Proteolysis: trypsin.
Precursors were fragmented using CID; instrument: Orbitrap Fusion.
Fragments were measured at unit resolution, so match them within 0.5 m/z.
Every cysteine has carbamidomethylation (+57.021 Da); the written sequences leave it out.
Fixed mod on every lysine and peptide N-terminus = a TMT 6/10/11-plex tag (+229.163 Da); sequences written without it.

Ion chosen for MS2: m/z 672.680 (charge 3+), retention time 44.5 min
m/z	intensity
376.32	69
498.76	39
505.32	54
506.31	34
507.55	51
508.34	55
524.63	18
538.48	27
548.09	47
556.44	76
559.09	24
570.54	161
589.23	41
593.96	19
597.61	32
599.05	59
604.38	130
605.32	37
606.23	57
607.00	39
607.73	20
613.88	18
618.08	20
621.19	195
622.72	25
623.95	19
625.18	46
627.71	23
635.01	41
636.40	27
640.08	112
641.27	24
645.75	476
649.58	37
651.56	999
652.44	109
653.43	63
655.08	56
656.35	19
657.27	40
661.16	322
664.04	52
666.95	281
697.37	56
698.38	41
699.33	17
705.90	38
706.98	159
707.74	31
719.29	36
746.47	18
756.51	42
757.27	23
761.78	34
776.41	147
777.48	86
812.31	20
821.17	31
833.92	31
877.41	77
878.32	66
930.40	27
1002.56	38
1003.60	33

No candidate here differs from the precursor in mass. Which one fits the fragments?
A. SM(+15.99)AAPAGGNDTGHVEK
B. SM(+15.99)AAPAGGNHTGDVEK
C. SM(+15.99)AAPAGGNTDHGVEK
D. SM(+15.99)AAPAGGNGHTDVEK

Answer: B
The b and y ion matches total 12 for A, 17 for B, 13 for C and 15 for D.

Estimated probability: 99%
What each peak is:
precursor-18^3+	666.95
b11^2+	621.19
b10^2+	570.54
b13^2+	706.98
y5	776.41
y3	604.38
y5 iso1	777.48
y6	877.41
y1	376.32
b4	606.23
y2	505.32
b9	1002.56
y12^2+	705.90
y3 iso1	605.32